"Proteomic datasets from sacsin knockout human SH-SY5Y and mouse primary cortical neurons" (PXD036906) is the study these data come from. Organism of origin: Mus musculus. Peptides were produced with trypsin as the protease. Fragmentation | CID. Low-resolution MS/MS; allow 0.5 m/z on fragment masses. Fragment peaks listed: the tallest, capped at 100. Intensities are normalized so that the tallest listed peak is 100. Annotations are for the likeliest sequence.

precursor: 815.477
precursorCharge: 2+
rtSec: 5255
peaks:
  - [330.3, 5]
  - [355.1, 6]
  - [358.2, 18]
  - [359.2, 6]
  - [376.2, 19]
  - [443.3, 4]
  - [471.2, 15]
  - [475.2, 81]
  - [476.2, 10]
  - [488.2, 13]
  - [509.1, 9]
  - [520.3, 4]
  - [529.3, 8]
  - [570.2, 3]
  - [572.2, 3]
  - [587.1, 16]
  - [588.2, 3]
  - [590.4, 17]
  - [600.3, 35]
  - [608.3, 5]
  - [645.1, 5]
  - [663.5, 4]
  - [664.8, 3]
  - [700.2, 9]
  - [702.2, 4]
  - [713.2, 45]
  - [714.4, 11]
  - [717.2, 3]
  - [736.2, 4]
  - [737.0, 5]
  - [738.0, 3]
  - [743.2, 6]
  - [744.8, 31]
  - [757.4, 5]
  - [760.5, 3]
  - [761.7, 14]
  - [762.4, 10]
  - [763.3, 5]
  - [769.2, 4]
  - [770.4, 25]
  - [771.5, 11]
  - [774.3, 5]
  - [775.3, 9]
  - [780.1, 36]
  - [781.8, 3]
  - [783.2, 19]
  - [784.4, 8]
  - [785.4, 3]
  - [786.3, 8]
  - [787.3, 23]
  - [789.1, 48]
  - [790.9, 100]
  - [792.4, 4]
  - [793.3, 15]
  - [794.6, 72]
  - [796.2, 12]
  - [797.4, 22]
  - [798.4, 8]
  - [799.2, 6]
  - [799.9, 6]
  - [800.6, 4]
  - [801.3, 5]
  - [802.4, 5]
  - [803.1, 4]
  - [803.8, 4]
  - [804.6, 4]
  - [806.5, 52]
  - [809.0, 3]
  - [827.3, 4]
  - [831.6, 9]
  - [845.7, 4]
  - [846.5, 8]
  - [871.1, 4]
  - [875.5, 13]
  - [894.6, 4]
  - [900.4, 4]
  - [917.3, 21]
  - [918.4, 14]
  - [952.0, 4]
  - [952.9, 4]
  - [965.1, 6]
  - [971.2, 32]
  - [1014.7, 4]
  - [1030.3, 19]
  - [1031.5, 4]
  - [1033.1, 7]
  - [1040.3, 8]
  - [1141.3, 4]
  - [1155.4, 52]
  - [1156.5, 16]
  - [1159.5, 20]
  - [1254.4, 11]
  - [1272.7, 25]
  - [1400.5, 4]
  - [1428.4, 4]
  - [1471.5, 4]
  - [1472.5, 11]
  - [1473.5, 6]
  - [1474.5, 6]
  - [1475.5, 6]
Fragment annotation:
ion	m/z
y2	475.2
precursor-H2O++	806.5
b8	1155.4
b4	713.2
b3	600.3
y9	1272.7
b5-NH3	797.4
y6	917.3
y8	1159.5
y7	1030.3
y1	376.2
b1	358.2
y3	590.4
b8 isotope	1156.5
b2	471.2
y6 isotope	918.4
b4 isotope	714.4
b9	1254.4
y2 isotope	476.2
b5-NH3 isotope	798.4
b7	1040.3
a2	443.3
y4-NH3	702.2
y6-NH3	900.4
y7 isotope	1031.5
Suggested sequence: [+229.1629]-QIELTPEDVK[+229.1629] (very high)
Monoisotopic mass: 1628.9391 Da
Matched intensity: 41%
Backbone bonds with an ion: 7 of 9
Source protein: Nitric oxide-associated protein 1 (Noa1, Q9JJG9)
Location: 481-490
Measured neutral mass: 1628.939 Da